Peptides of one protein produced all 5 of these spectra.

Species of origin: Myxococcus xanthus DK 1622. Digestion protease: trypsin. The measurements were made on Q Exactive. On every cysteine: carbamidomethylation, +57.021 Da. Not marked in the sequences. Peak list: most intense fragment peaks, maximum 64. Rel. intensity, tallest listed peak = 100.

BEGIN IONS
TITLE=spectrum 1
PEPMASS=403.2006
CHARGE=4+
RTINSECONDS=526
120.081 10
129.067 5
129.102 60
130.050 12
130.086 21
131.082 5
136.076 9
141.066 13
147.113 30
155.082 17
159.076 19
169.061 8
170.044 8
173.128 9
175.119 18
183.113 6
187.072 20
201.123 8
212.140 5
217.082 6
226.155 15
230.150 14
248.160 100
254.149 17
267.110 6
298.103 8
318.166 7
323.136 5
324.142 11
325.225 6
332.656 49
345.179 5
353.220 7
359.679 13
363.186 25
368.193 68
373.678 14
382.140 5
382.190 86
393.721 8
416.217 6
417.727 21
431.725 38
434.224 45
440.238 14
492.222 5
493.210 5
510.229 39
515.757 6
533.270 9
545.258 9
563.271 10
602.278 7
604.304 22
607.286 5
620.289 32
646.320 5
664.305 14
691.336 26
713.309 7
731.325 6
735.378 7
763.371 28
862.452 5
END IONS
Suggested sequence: KDEHPGVVQGEADTK [firm]
Annotated peaks:
m/z 129.102: y_1-H2O
m/z 130.086: y_1-NH3
m/z 147.113: y_1
m/z 155.082: int. PG
m/z 159.076: int. GE-CO
m/z 169.061: int. GE-H2O
m/z 187.072: int. GE
m/z 217.082: int. DT
m/z 230.150: y_2-H2O
m/z 248.160: y_2
m/z 254.149: int. PGV
m/z 267.110: int. EH
m/z 324.142: b_6-NH3++
m/z 332.656: b_6++
m/z 345.179: a_3
m/z 353.220: int. PGVV
m/z 363.186: y_3
m/z 373.678: b_7-NH3++
m/z 382.190: b_7++
m/z 416.217: y_4-H2O
m/z 431.725: b_8++
m/z 434.224: y_4
m/z 492.222: b_4-H2O
m/z 510.229: b_4
m/z 515.757: b_10-NH3++
m/z 545.258: y_5-H2O
m/z 563.271: y_5
m/z 602.278: y_6-H2O
m/z 607.286: b_5
m/z 620.289: y_6
m/z 664.305: b_6
m/z 731.325: y_7-NH3
m/z 735.378: a_7
m/z 763.371: b_7

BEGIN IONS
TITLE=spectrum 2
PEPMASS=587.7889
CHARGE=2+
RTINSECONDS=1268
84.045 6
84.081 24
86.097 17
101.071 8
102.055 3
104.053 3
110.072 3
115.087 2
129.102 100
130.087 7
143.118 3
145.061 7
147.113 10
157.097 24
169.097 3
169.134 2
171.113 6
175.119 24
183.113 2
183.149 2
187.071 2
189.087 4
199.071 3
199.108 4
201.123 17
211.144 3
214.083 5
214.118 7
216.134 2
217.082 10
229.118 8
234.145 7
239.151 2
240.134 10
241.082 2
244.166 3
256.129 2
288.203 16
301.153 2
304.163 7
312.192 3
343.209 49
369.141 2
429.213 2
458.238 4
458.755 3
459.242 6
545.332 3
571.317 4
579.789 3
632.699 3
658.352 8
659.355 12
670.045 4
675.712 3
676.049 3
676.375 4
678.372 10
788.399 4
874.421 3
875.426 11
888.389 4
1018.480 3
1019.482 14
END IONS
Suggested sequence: GVGSSESIDPAR [firm]
Annotated peaks:
m/z 84.045: immonium E-H2O
m/z 86.097: immonium L/I
m/z 102.055: immonium E
m/z 129.102: a_2
m/z 145.061: int. GS
m/z 157.097: b_2
m/z 169.097: int. PA
m/z 175.119: y_1
m/z 183.113: int. SI-H2O
m/z 189.087: int. SE-CO
m/z 199.071: int. SE-H2O
m/z 201.123: int. SI
m/z 214.118: b_3
m/z 217.082: int. SE
m/z 229.118: int. ID
m/z 301.153: b_4
m/z 343.209: y_3
m/z 458.238: y_4
m/z 571.317: y_5
m/z 658.352: y_6
m/z 874.421: y_8
m/z 1018.480: y_10

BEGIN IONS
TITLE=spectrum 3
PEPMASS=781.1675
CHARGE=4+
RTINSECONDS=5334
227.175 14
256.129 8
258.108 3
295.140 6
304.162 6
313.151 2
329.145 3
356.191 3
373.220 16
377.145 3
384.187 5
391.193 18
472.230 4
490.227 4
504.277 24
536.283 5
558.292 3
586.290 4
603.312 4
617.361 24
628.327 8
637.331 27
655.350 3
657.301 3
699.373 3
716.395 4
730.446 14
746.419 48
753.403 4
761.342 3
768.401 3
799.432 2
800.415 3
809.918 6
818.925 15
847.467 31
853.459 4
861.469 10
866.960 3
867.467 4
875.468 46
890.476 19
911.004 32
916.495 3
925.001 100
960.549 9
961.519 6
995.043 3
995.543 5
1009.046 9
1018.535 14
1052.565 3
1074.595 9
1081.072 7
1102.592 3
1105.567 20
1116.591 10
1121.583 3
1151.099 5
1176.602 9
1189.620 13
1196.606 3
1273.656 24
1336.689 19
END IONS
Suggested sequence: RWEPLALEGTRPETLVPASGACLILSER [firm]
Annotated peaks:
m/z 256.129: int. PAS
m/z 304.162: y_2
m/z 313.151: int. PASG
m/z 384.187: int. PASGA
m/z 391.193: y_3
m/z 472.230: b_3
m/z 504.277: y_4
m/z 617.361: y_5
m/z 628.327: y_12-H2O++
m/z 637.331: y_12++
m/z 655.350: b_11++
m/z 730.446: y_6
m/z 753.403: b_6
m/z 768.401: b_13++
m/z 809.918: b_14-H2O++
m/z 818.925: b_14++
m/z 866.960: b_15-NH3++
m/z 867.467: b_15-NH3++ iso1
m/z 875.468: b_15++
m/z 890.476: y_7
m/z 916.495: b_16-NH3++
m/z 925.001: b_16++
m/z 961.519: y_8
m/z 1009.046: b_18++
m/z 1018.535: y_9
m/z 1081.072: b_20++
m/z 1105.567: y_10
m/z 1116.591: b_21++
m/z 1176.602: y_11
m/z 1196.606: b_22++
m/z 1273.656: y_12
Another precursor seems to contribute: ILFDNLTPLYPTR, 2+, precursor 781.93. Ions: b_2 227.175, y_3 373.220, y_4 536.283, b_5 603.312, b_6 716.395, y_6 746.419, y_7 847.467, y_8 960.549, y_9 1074.595, y_10 1189.620, y_11 1336.689

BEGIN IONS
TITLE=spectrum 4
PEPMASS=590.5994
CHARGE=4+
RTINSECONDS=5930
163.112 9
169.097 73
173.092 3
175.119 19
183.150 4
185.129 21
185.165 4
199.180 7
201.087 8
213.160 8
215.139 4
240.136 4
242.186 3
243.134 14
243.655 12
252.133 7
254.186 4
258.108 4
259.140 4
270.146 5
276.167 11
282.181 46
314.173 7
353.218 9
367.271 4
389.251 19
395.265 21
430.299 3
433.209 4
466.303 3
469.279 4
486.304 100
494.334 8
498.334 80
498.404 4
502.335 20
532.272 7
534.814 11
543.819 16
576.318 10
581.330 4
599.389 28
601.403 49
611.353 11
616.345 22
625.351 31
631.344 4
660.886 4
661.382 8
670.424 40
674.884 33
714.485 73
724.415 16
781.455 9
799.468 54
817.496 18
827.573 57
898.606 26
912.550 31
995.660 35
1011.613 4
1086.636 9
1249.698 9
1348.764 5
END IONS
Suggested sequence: KLPEHLVPATYVVLEALPLTR [firm]
Annotated peaks:
m/z 169.097: int. PA
m/z 173.092: int. AT
m/z 175.119: y_1
m/z 185.165: int. LV-CO
m/z 201.087: int. EA
m/z 213.160: int. LV
m/z 215.139: int. LT
m/z 242.186: b_2
m/z 243.134: int. LE
m/z 243.655: y_4++
m/z 252.133: int. PAT-H2O
m/z 259.140: y_2-NH3
m/z 270.146: int. PAT
m/z 276.167: y_2
m/z 314.173: int. LEA
m/z 389.251: y_3
m/z 395.265: int. ALPL
m/z 433.209: int. PATY
m/z 469.279: y_4-NH3
m/z 486.304: y_4
m/z 534.814: b_10-H2O++
m/z 543.819: b_10++
m/z 576.318: int. PEHLV
m/z 599.389: y_5
m/z 616.345: b_11-H2O++
m/z 625.351: b_11++
m/z 631.344: int. PATYVV
m/z 670.424: y_6
m/z 674.884: b_12++
m/z 724.415: b_13++
m/z 781.455: y_7-H2O
m/z 799.468: y_7
m/z 817.496: b_7
m/z 912.550: y_8
m/z 1011.613: y_9
m/z 1086.636: b_10
m/z 1249.698: b_11
m/z 1348.764: b_12
Another precursor seems to contribute: IAPAIIVLITR, 2+, precursor 590.40. Ions: b_2 185.129, b_3 282.181, b_4 353.218, b_5 466.303, y_4 502.335, y_5 601.403, y_6 714.485, y_7 827.573, y_8 898.606, y_9 995.660

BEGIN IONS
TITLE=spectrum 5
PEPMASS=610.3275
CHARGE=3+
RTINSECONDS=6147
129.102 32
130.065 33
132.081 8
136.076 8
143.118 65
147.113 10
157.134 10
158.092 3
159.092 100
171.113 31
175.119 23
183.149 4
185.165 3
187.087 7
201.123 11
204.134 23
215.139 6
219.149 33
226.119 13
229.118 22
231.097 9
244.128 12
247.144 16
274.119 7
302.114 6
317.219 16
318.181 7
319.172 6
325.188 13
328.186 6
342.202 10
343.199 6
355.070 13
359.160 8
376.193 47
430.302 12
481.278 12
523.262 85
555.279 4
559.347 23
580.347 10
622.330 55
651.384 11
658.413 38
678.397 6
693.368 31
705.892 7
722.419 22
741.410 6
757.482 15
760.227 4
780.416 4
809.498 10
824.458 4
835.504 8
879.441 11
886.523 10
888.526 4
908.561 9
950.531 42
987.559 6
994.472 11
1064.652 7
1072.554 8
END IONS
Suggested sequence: VPQVGVAAIDWAVFGSGR [firm]
Annotated peaks:
m/z 158.092: y_1-NH3
m/z 159.092: immonium W
m/z 175.119: y_1
m/z 201.123: int. ID-CO
m/z 219.149: int. VF-CO
m/z 226.119: int. PQ
m/z 229.118: int. ID
m/z 247.144: int. VF
m/z 274.119: int. DW-CO
m/z 302.114: int. DW
m/z 318.181: int. AVF
m/z 319.172: y_3
m/z 325.188: b_3
m/z 376.193: y_4
m/z 481.278: b_5
m/z 523.262: y_5
m/z 580.347: b_6
m/z 622.330: y_6
m/z 651.384: b_7
m/z 693.368: y_7
m/z 722.419: b_8
m/z 835.504: b_9
m/z 879.441: y_8
m/z 950.531: b_10
m/z 994.472: y_9
Another precursor seems to contribute: GLVDKDLTTEVVELLGK, 3+, precursor 610.35. Ions: y_1 147.113, b_2 171.113, y_2 204.134, y_3 317.219, y_4 430.302, y_5 559.347, y_6 658.413, b_7 741.410, y_7 757.482, y_8 886.523, b_10 1072.554

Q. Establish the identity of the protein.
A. Non-ribosomal peptide synthase/polyketide synthase (MXAN_4299, Q1D4E9).